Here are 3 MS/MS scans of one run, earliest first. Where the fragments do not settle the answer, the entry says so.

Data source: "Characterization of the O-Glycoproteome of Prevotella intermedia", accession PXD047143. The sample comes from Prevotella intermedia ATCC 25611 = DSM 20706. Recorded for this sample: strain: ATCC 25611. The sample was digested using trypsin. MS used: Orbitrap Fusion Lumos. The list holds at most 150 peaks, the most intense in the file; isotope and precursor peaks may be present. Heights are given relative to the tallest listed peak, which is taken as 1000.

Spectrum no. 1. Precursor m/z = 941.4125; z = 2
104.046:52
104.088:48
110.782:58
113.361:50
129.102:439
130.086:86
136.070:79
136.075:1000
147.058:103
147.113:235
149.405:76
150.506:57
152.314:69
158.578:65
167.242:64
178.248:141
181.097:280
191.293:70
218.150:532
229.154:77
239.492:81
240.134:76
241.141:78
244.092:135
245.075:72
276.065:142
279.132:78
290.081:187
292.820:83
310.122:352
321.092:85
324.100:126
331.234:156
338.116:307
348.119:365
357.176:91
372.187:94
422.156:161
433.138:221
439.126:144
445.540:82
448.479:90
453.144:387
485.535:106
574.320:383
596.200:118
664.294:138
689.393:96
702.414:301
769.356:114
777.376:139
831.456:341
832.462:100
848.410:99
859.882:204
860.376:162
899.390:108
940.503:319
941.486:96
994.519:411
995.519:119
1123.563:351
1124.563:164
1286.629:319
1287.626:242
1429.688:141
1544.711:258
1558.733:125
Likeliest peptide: unassigned

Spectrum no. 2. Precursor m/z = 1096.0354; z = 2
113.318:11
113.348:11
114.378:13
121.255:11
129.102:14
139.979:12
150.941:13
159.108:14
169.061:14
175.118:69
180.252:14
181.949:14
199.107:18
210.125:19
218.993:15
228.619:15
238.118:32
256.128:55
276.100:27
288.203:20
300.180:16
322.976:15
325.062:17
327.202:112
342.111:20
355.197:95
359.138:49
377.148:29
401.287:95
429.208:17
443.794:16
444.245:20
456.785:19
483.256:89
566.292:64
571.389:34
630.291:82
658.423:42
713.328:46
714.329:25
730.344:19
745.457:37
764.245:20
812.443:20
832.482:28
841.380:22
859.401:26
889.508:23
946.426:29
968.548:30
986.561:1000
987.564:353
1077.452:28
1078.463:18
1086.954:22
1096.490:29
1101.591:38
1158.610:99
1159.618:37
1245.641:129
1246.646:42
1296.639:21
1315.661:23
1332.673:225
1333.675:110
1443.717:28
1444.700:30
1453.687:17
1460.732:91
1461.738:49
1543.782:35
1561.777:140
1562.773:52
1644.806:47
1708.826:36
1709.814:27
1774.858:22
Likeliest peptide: (+27.99)-VSGVQMTQSSGDPGSSSGILIR (60%) or VS(+27.99)GVQMTQSSGDPGSSSGILIR (25%)
Peak labels, assuming the first: y1+ (175.118), y2+ (288.203), y3+ (401.287), y5+ (571.389), b6+ (630.291), y6+ (658.423), b7-H2O+ (713.328), b7-H2O+ isotope (714.329), y7+ (745.457), y8+ (832.482), b8-H2O+ (841.380), b8+ (859.401), y9+ (889.508), b9+ (946.426), y10-H2O+ (968.548), y10+ (986.561), y10+ isotope (987.564), y11+ (1101.591), y12+ (1158.610), y12+ isotope (1159.618), y13+ (1245.641), y13+ isotope (1246.646), y14+ (1332.673), y14+ isotope (1333.675), y15-NH3+ (1443.717), y15+ (1460.732), y15+ isotope (1461.738), y16-H2O+ (1543.782), y16+ (1561.777), y16+ isotope (1562.773)

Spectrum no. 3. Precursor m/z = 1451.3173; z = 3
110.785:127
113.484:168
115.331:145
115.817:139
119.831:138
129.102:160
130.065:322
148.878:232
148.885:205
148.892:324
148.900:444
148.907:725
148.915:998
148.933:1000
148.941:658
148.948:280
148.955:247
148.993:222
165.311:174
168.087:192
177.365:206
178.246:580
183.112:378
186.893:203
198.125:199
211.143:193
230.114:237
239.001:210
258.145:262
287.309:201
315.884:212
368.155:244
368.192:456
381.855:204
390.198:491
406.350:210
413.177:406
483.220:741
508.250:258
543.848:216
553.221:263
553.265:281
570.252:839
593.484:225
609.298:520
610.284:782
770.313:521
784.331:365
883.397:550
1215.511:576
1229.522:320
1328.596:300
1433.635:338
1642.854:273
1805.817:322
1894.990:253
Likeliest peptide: (+26.02)-VGANDSPTSQVDNDNKYWITQGQAM(+15.99)FNLSNMLC(+57.02)GYNEK (25%) or (+26.02)-VGANDSPTSQVDNDNKYW(+15.99)ITQGQAMFNLSNMLC(+57.02)GYNEK (10%)
Peak labels, assuming the first: y1-H2O+ (129.102), b2+ (183.112), y2-H2O+ (258.145), b4+ (368.192), y3+ (390.198), b5+ (483.220), b6-NH3+ (553.221), y4+ (553.265), b6+ (570.252), y5+ (610.284), y6+ (770.313), y7+ (883.397), y10+ (1215.511), y11+ (1328.596)